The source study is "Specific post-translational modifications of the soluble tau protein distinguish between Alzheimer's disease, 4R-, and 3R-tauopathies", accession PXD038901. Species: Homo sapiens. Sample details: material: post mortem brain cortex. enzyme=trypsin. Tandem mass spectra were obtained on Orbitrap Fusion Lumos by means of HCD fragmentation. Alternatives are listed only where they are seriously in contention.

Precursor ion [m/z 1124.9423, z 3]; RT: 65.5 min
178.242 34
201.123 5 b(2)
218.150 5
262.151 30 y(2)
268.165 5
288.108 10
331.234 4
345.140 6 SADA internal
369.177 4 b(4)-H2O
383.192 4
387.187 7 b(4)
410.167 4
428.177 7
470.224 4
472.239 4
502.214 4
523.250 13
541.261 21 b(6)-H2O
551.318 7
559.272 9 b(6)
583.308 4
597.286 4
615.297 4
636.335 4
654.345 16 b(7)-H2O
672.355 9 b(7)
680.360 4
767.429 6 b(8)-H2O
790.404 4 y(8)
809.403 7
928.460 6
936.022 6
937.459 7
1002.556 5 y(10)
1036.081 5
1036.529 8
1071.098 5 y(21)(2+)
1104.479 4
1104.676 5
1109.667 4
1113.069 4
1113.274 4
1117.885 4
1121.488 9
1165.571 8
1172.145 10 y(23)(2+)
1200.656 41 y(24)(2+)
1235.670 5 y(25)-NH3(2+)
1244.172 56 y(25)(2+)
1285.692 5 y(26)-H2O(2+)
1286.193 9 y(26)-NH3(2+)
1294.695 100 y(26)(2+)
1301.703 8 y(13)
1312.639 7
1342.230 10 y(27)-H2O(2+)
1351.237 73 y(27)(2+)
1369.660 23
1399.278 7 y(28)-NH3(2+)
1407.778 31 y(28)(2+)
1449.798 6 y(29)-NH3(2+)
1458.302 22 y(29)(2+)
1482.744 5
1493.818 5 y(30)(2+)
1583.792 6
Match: LSADATLLTSGTTATVALLRDGIELVVASVGDSR
Reliability: fairly confident, 90%
Modified residues: none
Molecular formula: C144H250N40O52
Mass error: -2.9 ppm
Cleavages seen: 14 of 33
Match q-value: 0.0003
Protein: Protein phosphatase Mn(2+)-dependent 1K (PPM1K, Q8N3J5)
Observed mass: 3371.805 Da
Residues whose order the peaks leave open: L1-S2, A3-D4, A14-D21, G22-E24, L25-V26, V27-D32, S33-R34